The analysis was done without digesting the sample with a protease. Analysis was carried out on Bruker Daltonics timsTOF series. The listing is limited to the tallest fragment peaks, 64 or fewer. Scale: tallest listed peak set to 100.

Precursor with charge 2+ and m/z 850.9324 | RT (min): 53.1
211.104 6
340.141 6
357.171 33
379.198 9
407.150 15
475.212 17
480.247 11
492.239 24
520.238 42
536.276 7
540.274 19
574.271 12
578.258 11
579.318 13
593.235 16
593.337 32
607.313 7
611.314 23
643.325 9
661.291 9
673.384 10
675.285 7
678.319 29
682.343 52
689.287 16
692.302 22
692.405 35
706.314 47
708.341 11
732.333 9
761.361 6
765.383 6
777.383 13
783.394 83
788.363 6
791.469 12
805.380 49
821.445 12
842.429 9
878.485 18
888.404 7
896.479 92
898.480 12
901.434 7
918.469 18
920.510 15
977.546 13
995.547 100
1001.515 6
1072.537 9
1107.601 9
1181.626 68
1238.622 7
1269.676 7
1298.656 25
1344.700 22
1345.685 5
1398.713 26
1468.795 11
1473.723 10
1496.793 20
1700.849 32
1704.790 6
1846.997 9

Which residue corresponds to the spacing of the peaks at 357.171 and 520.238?
Measured gap 163.067 versus residue mass 163.063: a match to tyrosine (Y).

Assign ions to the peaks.
540.274 y_5; 611.314 y_6 +A; 682.343 y_7 +A; 783.394 y_8 +T; 896.479 y_9 +L; 995.547 y_10 +V; 1181.626 y_11 +W; 1344.700 y_12 +Y; 1473.723 y_13 +E; 357.171 b_3 +INE; 520.238 b_4 +Y; 706.314 b_5 +W; 805.380 b_6 +V; 918.469 b_7 +L; 1298.656 b_11; 1496.793 b_13 +VV; 765.383 y_8-18; 878.485 y_9-18; 977.546 y_10-18; 211.104 b_2-17; 340.141 b_3-17; 689.287 b_5-17; 788.363 b_6-17; 901.434 b_7-17; 1001.515 b_8-18; 1072.537 b_9-18; 492.239 a_4; 678.319 a_5; 777.383 a_6; 1468.795 a_13; 842.429 precursor-17^2; 1700.849 precursor; 407.150 internal NEY; 578.258 internal EYWV; 593.235 internal NEYW; 1345.685 y_12+i

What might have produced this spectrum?
INEYWVLTAAHVVEG
Estimated probability: 99%

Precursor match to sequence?
By calculation the m/z is 850.9358, which means an error of -4.0 ppm.

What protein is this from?
Complement C1s subcomponent (C1S, P09871), residues 465 to 479.

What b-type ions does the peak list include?
b3, b4, b5, b6, b7, b11 and b13.